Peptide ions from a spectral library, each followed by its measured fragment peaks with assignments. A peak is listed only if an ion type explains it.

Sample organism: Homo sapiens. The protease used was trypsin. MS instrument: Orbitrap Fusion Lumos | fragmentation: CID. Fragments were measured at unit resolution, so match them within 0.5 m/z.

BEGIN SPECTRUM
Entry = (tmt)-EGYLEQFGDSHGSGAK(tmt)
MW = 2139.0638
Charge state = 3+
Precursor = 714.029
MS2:
376.38:274 y1, 393.36:127 y6++,
436.80:207 y7++, 447.41:62 y2,
494.37:44 y8++, 504.42:248 y3,
522.90:79 y9++, 579.41:90 b3,
591.49:338 y4, 592.42:30 y4 isotope,
596.41:85 y10++, 630.53:92 y5-H2O,
648.50:999 y5, 649.52:64 y5 isotope,
651.60:142 y11-H2O++, 660.60:52 y11++,
692.41:172 b4, 708.13:101 prec-H2O+++,
738.02:200 b11-H2O++, 747.09:202 b11++,
775.47:238 b12++, 785.55:106 y6,
819.08:186 b13++, 821.52:216 b5,
822.57:31 b5 isotope, 847.60:74 b14++,
872.58:61 y7, 883.10:130 b15++,
891.70:68 y15++, 949.53:231 b6,
950.54:39 b6 isotope, 1044.69:63 y9,
1096.65:108 b7, 1153.68:61 b8,
1268.66:366 b9, 1269.69:76 b9 isotope,
1337.73:62 b10-H2O, 1355.73:193 b10,
1356.71:39 b10 isotope
END SPECTRUM
Match confidence: 99%

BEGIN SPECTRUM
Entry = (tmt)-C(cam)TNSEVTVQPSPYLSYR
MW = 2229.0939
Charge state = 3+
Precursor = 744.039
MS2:
399.80:29 y6++, 425.28:27 y3,
491.86:179 y8++, 511.33:168 b7++,
546.90:73 y9-H2O++, 551.86:999 b8-H2O++,
555.84:147 y9++, 560.85:141 b8++,
624.91:26 b9++, 655.96:47 y11++,
673.42:36 b10++, 692.33:21 b4,
798.44:67 y6, 821.45:81 b5,
885.55:40 y7, 920.51:155 b6,
921.49:14 b6 isotope, 982.61:807 y8,
983.54:94 y8 isotope, 1003.58:128 b7-H2O,
1004.64:11 b7-H2O isotope, 1021.56:107 b7,
1093.58:22 y9-NH3, 1110.61:348 y9,
1111.61:45 y9 isotope, 1120.61:128 b8,
1121.56:13 b8 isotope, 1248.72:122 b9,
1249.62:19 b9 isotope
END SPECTRUM
Match confidence: 99%

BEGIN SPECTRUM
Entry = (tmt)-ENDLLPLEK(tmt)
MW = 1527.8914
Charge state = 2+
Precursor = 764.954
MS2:
331.21:50 a1, 359.19:70 b1,
376.37:170 y1, 473.30:105 b2,
505.35:102 y2, 571.46:81 b3-NH3,
588.31:702 b3, 701.47:249 b4,
715.54:999 y4, 756.18:331 prec-H2O++,
814.51:603 b5, 815.33:49 b5 isotope,
828.60:179 y5, 894.54:160 b6-NH3,
911.58:54 b6, 941.71:609 y6,
1024.61:95 b7, 1153.75:155 b8,
1170.71:70 y8, 1171.75:43 y8 isotope
END SPECTRUM
Match confidence: 99%

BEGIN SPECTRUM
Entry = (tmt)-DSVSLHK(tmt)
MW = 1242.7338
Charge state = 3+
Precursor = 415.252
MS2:
257.20:999 y2++, 300.84:138 b4-H2O++ or y6+++,
345.16:109 b1, 357.21:166 y4++ or b5-H2O++,
376.28:861 y1, 409.30:559 prec-H2O+++,
434.88:125 b6++, 450.31:149 y6++,
513.32:600 y2, 514.38:64 y2 isotope,
531.33:100 b3, 600.37:188 b4-H2O,
601.46:25 b4-H2O isotope, 618.40:350 b4,
619.52:27 b4 isotope, 713.55:206 y4,
731.46:597 b5, 732.36:57 b5 isotope
END SPECTRUM
Match confidence: 99%

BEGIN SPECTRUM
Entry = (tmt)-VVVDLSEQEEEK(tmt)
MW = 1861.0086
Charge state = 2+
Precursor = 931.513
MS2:
301.21:92 a1, 329.28:166 b1,
376.32:146 y1, 400.43:54 a2,
428.35:230 b2, 499.44:35 a3,
505.39:125 y2, 527.39:139 b3,
634.37:161 y3, 642.50:999 b4,
643.36:32 b4 isotope, 727.51:32 a5,
755.55:242 b5, 756.56:23 b5 isotope,
763.43:131 y4, 842.55:125 b6,
873.55:64 y5-H2O, 891.57:179 y5,
922.61:217 prec-H2O++, 953.70:39 b7-H2O,
971.59:140 b7, 1020.58:144 y6,
1089.64:45 y7-H2O, 1099.72:91 b8,
1107.66:394 y7, 1220.73:989 y8,
1221.81:40 y8 isotope, 1228.73:166 b9,
1317.63:31 y9-H2O, 1318.50:28 y9-H2O isotope,
1335.72:461 y9, 1357.82:151 b10,
1434.77:376 y10, 1486.79:185 b11,
1533.87:385 y11, 1534.68:24 y11 isotope
END SPECTRUM
Match confidence: 99%